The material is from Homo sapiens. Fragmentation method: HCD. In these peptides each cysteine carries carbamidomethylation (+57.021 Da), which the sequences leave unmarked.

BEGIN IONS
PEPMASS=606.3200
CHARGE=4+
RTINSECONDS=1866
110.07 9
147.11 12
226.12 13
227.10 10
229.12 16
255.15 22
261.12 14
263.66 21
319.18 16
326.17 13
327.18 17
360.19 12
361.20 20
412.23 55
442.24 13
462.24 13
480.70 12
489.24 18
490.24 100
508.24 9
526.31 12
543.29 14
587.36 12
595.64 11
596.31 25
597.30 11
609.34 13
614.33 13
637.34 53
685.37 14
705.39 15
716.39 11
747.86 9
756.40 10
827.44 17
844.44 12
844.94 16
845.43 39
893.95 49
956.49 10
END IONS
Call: SRPAPQPPVPRPEHCEGAAAGLK
P(correct): 0.90
Mass error: +7.2 ppm
Share of listed intensity explained: 33%
Source protein: Protein ZNRD2 (ZNRD2, O60232)
Position in protein: 111-133
Protein's organism: Homo sapiens
Observed mass: 2421.251 Da
Order not shown by the fragments: S1-A4, P8-E13, H14-C15, G17-L22
Assigned peaks: immonium H at 110.07, y1 at 147.11, b5++ at 255.15, b6++ at 319.18, b4 at 412.23, y7 at 587.36, b6 at 637.34, b13++ at 705.39, y8 at 716.39, y16++ at 844.94, b15-NH3++ at 845.43